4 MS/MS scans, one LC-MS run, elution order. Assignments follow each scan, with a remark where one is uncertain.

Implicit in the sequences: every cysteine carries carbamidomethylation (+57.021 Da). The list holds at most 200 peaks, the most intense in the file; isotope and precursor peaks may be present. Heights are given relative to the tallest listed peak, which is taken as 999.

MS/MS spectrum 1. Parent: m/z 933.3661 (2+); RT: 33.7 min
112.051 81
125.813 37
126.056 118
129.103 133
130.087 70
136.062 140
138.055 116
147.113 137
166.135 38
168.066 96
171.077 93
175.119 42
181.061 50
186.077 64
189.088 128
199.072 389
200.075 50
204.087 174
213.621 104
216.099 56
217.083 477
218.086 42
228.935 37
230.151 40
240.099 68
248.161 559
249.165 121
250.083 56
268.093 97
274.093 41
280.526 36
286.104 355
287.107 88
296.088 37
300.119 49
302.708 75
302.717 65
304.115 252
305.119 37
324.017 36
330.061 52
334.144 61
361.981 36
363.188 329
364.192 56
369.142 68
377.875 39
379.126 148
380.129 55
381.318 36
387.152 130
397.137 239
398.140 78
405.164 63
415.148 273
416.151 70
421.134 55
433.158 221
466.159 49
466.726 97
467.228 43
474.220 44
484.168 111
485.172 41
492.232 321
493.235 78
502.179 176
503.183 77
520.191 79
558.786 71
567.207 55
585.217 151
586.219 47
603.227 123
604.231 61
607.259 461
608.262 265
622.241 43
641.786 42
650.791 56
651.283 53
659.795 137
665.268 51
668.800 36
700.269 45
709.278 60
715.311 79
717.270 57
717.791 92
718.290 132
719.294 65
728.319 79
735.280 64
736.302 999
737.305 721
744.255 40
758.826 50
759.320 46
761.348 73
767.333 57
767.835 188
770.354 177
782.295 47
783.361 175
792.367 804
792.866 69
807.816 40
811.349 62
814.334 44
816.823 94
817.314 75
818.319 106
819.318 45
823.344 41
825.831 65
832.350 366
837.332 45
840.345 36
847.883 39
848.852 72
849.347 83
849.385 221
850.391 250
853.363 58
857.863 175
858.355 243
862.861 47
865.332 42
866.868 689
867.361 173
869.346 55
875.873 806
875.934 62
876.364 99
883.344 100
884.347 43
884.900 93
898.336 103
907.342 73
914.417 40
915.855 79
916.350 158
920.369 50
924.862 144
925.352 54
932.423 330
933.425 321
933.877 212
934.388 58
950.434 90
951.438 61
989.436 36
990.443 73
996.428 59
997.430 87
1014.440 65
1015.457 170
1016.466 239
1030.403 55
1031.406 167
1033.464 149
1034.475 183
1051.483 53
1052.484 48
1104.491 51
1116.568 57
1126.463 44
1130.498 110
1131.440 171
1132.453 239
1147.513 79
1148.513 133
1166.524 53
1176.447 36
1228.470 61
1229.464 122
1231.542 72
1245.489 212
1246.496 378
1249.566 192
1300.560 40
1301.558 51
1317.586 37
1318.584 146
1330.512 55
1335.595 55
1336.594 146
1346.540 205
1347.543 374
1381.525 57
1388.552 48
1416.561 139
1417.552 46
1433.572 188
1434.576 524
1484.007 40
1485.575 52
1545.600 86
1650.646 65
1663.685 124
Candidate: ESSESTNT(ph)TIEDEDTK
Probability: 0.95
Other candidates: none close
Bond coverage: 14 of 15
Organism: Homo sapiens
Precursor neutral mass: 1864.718 Da
Peak identities:
* 147.11 = y1
* 248.16 = y2
* 363.19 = y3
* 492.23 = y4
* 607.26 = y5
* 736.30 = y6
* 849.39 = y7
* 950.43 = y8
* 1131.44 = y9
* 1245.49 = y10
* 1346.54 = y11
* 1433.57 = y12
* 217.08 = b2
* 304.12 = b3
* 433.16 = b4
* 520.19 = b5
* 735.28 = b7
* 129.10 = y1-H2O
* 130.09 = y1-NH3
* 230.15 = y2-H2O
* 474.22 = y4-H2O
* 718.29 = y6-H2O
* 1033.46 = y9-H3PO4
* 1147.51 = y10-H3PO4
* 1228.47 = y10-NH3
* 1335.60 = y12-H3PO4
* 1545.60 = y13-NH3
* 199.07 = b2-H2O
* 286.10 = b3-H2O
* 415.15 = b4-H2O
* 502.18 = b5-H2O
* 603.23 = b6-H2O
* 717.27 = b7-H2O
* 818.32 = b8-H3PO4
* 189.09 = a2
* 405.16 = a4
* 216.10 = int TN
* 200.08 = b2-H2O 13C
* 218.09 = b2 13C
* 249.17 = y2 13C
* 287.11 = b3-H2O 13C
* 305.12 = b3 13C
* 364.19 = y3 13C
* 416.15 = b4-H2O 13C
* 493.24 = y4 13C
* 503.18 = b5-H2O 13C
* 604.23 = b6-H2O 13C
* 608.26 = y5 13C
* 719.29 = y6-H2O 13C
* 737.31 = y6 13C
* 819.32 = b8-H3PO4 13C
* 951.44 = y8 13C
* 1034.48 = y9-H3PO4 13C
* 1132.45 = y9 13C

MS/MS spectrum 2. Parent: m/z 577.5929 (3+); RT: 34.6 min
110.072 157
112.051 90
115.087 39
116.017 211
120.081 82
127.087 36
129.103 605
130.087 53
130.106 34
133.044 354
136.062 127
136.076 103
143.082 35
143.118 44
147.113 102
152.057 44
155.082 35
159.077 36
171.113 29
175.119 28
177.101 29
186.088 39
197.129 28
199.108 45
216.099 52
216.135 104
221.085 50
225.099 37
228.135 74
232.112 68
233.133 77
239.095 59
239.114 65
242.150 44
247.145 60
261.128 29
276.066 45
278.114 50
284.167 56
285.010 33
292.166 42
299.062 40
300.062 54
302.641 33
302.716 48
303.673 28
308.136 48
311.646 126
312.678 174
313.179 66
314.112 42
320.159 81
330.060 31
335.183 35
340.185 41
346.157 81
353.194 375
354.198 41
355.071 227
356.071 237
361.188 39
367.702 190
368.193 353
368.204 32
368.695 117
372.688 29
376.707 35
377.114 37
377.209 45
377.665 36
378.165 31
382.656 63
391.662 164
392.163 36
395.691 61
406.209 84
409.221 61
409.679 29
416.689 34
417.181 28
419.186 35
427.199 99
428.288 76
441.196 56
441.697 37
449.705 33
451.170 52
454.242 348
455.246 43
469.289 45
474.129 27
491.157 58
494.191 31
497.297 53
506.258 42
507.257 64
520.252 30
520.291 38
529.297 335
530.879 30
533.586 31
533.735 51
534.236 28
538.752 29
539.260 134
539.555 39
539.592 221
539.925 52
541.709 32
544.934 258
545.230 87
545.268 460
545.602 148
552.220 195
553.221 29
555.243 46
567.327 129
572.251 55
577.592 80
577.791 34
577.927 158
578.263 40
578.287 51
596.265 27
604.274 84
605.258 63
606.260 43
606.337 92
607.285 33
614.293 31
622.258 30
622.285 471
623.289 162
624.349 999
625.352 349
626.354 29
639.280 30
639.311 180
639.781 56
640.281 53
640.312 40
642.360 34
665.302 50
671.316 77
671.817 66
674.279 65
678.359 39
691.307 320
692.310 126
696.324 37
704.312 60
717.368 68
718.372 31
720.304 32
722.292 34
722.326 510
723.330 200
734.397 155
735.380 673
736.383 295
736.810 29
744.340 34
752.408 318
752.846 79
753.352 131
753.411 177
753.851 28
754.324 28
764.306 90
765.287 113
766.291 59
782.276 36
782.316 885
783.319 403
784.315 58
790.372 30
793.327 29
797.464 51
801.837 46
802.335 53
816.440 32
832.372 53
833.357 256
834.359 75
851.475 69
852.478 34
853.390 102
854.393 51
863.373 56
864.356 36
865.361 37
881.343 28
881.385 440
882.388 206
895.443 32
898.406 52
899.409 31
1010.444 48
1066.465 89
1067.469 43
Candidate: KYNTDCVQGLTHS(ph)K
Probability: 0.99
Other candidates: none close
Bond coverage: 13 of 13
Organism: Homo sapiens
Precursor neutral mass: 1729.757 Da
Peak identities:
* 147.11 = y1
* 314.11 = y2
* 451.17 = y3
* 552.22 = y4
* 665.30 = y5
* 722.33 = y6
* 555.24 = y9 2+
* 720.30 = y12 2+
* 801.84 = y13 2+
* 292.17 = b2
* 406.21 = b3
* 507.26 = b4
* 622.29 = b5
* 311.65 = b5 2+
* 782.32 = b6
* 391.66 = b6 2+
* 881.39 = b7
* 441.20 = b7 2+
* 1066.47 = b9
* 533.74 = b9 2+
* 129.10 = y1-H2O
* 130.09 = y1-NH3
* 216.14 = y2-H3PO4
* 353.19 = y3-H3PO4
* 177.10 = y3-H3PO4 2+
* 454.24 = y4-H3PO4
* 567.33 = y5-H3PO4
* 284.17 = y5-H3PO4 2+
* 624.35 = y6-H3PO4
* 704.31 = y6-H2O
* 312.68 = y6-H3PO4 2+
* 752.41 = y7-H3PO4
* 832.37 = y7-H2O
* 833.36 = y7-NH3
* 376.71 = y7-H3PO4 2+
* 416.69 = y7-H2O 2+
* 417.18 = y7-NH3 2+
* 851.48 = y8-H3PO4
* 506.26 = y9-H3PO4 2+
* 614.29 = y11-H3PO4 2+
* 671.32 = y12-H3PO4 2+
* 752.85 = y13-H3PO4 2+
* 793.33 = y13-NH3 2+
* 604.27 = b5-H2O
* 605.26 = b5-NH3
* 302.64 = b5-H2O 2+
* 764.31 = b6-H2O
* 765.29 = b6-NH3
* 382.66 = b6-H2O 2+
* 863.37 = b7-H2O
* 864.36 = b7-NH3
* 754.32 = a6
* 853.39 = a7
* 544.93 = precursor-H3PO4 3+
* 577.59 = precursor 3+
* 143.12 = int GL-CO
* 171.11 = int GL
* 186.09 = int QG
* 216.10 = int NT
* 228.14 = int VQ
* 239.11 = int TH
* 276.07 = int DC
* 278.11 = int YN
* 377.11 = int TDC
* 409.22 = int GLTH
* 491.16 = int NTDC
* 494.19 = int YNTD
* 110.07 = immonium H
* 133.04 = immonium C(cam)
* 136.08 = immonium Y
* 130.11 = y1-H2O 13C
* 313.18 = y6-H3PO4 2+ 13C
* 354.20 = y3-H3PO4 13C
* 392.16 = b6 2+ 13C
* 441.70 = b7 2+ 13C
* 455.25 = y4-H3PO4 13C
* 534.24 = b9 2+ 13C
* 545.27 = precursor-H3PO4 3+ 13C
* 545.60 = precursor-H3PO4 3+ 13C2
* 553.22 = y4 13C
* 577.93 = precursor 3+ 13C
* 578.26 = precursor 3+ 13C2
* 606.26 = b5-NH3 13C
* 623.29 = b5 13C
* 625.35 = y6-H3PO4 13C
* 626.35 = y6-H3PO4 13C2
* 671.82 = y12-H3PO4 2+ 13C
* 723.33 = y6 13C
* 753.35 = y13-H3PO4 2+ 13C
* 753.41 = y7-H3PO4 13C
* 753.85 = y13-H3PO4 2+ 13C2
* 766.29 = b6-NH3 13C
* 783.32 = b6 13C
* 802.34 = y13 2+ 13C
* 834.36 = y7-NH3 13C
* 852.48 = y8-H3PO4 13C
* 854.39 = a7 13C
* 865.36 = b7-NH3 13C
* 882.39 = b7 13C
* 1067.47 = b9 13C

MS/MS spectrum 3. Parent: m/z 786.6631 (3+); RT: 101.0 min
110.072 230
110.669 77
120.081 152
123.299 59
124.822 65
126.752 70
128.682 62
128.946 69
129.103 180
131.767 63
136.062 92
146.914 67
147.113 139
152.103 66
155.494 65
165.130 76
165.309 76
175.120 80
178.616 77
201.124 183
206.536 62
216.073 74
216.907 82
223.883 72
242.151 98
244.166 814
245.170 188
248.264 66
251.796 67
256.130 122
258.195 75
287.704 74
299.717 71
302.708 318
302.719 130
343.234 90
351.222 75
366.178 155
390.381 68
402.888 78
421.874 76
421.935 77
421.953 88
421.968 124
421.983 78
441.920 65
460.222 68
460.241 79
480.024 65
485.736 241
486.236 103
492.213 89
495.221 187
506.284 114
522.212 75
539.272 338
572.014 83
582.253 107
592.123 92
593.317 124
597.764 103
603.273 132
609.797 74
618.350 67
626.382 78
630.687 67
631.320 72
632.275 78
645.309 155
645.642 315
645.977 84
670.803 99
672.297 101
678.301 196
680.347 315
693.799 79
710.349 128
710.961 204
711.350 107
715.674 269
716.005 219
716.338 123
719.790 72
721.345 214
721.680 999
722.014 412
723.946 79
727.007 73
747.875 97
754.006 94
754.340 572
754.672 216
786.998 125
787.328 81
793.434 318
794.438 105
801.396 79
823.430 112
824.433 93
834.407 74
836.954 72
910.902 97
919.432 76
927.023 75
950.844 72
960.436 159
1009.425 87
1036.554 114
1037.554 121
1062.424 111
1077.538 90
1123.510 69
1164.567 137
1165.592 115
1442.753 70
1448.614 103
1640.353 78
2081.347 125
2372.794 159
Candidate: DLHESSFS(ph)LSGS(ph)QIDDHVPK
Probability: 0.50
Other candidates: DLHESS(ph)FSLSGS(ph)QIDDHVPK, 0.35
Organism: Homo sapiens
Precursor neutral mass: 2356.967 Da
Peak identities under the best match:
* 147.11 = y1
* 244.17 = y2
* 343.23 = y3
* 710.35 = y6
* 823.43 = y7
* 366.18 = b3
* 495.22 = b4
* 582.25 = b5
* 129.10 = y1-H2O
* 1077.54 = y10-H3PO4
* 539.27 = y10-H3PO4 2+
* 1164.57 = y11-H3PO4
* 201.12 = a2
* 754.01 = precursor-H3PO4 3+
* 110.07 = immonium H
* 120.08 = immonium F
* 245.17 = y2 13C
* 711.35 = y6 13C
* 824.43 = y7 13C

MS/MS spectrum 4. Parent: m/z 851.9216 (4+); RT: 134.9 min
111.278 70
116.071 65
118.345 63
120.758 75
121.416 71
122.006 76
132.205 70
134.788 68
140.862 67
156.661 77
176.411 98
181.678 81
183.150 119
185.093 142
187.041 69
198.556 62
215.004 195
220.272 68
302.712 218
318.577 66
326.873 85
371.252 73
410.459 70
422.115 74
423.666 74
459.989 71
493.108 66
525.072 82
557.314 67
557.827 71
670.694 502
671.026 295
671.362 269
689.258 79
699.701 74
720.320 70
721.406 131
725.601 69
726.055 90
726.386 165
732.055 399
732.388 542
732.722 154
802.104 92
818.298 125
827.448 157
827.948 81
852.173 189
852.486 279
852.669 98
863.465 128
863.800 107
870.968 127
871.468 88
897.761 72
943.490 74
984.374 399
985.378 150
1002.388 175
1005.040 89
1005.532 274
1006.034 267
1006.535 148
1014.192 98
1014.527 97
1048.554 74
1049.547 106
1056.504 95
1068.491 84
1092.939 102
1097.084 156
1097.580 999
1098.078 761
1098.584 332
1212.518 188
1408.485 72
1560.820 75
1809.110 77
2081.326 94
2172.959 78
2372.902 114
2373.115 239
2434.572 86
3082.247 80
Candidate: TPS(ph)PPEEPSPLPSPTASPNHTLAPASPAPARPR
Probability: 0.35
Other candidates: T(ph)PSPPEEPSPLPSPTASPNHTLAPASPAPARPR, 0.20
Precursor neutral mass: 3403.657 Da
Peak identities under the best match:
* 721.41 = y14 2+
* 1005.04 = y20 2+
* 1048.55 = y21 2+
* 1097.08 = y22 2+
* 689.26 = b6
* 818.30 = b7
* 1002.39 = b9
* 1212.52 = b11
* 720.32 = b7-H3PO4
* 984.37 = b9-H2O
* 985.38 = b9-H2O 13C

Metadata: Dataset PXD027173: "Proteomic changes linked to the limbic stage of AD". The origin of the sample is Homo sapiens. Sample details: material: brain tissue, perirhinal cortex; clinical group: Alzheimer's disease (Braak stage III-IV); extract: Fe(III)-IMAC phosphopeptide enrichment. Digestion: trypsin. Data were collected with HCD fragmentation on Q Exactive HF.